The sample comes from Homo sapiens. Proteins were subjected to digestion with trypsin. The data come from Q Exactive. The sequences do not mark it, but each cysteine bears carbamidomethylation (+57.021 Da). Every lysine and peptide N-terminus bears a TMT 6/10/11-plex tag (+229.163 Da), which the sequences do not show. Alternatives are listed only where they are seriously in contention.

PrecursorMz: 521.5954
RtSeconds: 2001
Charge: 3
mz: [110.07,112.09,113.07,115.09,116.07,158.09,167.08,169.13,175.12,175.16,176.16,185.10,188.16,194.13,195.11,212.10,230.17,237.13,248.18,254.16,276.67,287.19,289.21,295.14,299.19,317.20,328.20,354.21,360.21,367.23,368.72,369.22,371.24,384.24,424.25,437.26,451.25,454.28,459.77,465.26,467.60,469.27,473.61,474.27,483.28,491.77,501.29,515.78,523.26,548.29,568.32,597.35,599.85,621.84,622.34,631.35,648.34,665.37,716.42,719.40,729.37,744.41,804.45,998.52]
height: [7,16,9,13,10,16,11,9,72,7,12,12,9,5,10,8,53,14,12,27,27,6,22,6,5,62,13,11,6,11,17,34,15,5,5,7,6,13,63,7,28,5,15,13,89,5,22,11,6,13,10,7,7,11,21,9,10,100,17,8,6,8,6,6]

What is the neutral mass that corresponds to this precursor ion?
The neutral mass is 1561.764 Da, from (m/z − 1.00728) × 3.

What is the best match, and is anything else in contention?
SPS[Phospho]PRPNM[Oxidation]PVR [near certain]

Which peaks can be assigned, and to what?
175.12 [y1], 371.24 [y3], 729.37 [y6], 491.77 [y8 2+], 317.20 [b1], 523.26 [b7 2+], 158.09 [y1-NH3], 354.21 [y3-NH3], 454.28 [y4-CH4SO], 568.32 [y5-CH4SO], 665.37 [y6-CH4SO], 459.77 [y8-CH4SO 2+], 483.28 [b3-H3PO4], 368.72 [b5-H3PO4 2+], 474.27 [b7-H3PO4 2+], 289.21 [a1], 465.26 [internal PRPN], 112.09 [imm(R-NH3)], 230.17 [intact tag]

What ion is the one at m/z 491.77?
The ion y8 2+ accounts for m/z 491.77: the last 8 residues (PRPNMPVR), charge 2+.

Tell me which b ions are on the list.
b1 and b7.

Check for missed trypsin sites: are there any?
None.

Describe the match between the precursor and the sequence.
Expected m/z 521.5952; deviation +0.3 ppm.